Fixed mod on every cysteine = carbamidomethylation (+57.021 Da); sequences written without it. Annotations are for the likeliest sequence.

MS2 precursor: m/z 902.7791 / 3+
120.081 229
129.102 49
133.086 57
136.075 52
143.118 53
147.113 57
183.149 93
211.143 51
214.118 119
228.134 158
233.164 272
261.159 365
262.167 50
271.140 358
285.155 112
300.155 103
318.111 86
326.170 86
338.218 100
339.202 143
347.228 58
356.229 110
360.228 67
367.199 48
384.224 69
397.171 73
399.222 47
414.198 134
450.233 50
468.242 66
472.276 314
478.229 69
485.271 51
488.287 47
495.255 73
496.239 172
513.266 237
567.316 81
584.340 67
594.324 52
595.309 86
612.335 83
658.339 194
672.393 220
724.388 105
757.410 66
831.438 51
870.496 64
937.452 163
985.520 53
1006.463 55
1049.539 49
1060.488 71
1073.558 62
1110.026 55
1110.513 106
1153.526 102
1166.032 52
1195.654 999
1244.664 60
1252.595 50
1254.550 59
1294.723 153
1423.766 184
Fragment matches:
* 147.11 = y1
* 347.23 = y3
* 672.39 = y6
* 937.45 = y16²⁺
* 1060.49 = y18²⁺
* 1110.03 = y19²⁺
* 261.16 = b2
* 360.23 = b3
* 488.29 = b4
* 129.10 = y1-H2O
* 233.16 = a2
* 326.17 = int DPL
* 120.08 = imm. F
Suggested sequence: LFVQVMDPAHEDKFDFDPLDVTK
Posterior probability: 0.90
Modifications: none | Molecular formula: C124H184N28O38S | Calculated monoisotopic mass: 2705.3047 Da | Precursor mass error: +4.0 ppm | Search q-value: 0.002 | Observed mass: 2705.315 Da | Stretches of unproven order: L1-F2, M6-D7, P8-D17, P18-D20, V21-T22

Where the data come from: The biological material was derived from Arabidopsis thaliana. Sample details: material: anthers; time: flower stage 12-15; genotype: QQS overexpression (35S:QQS-Flag); extract: anti-FLAG immunoprecipitation. For digestion, trypsin was used. Measured on LTQ (HCD).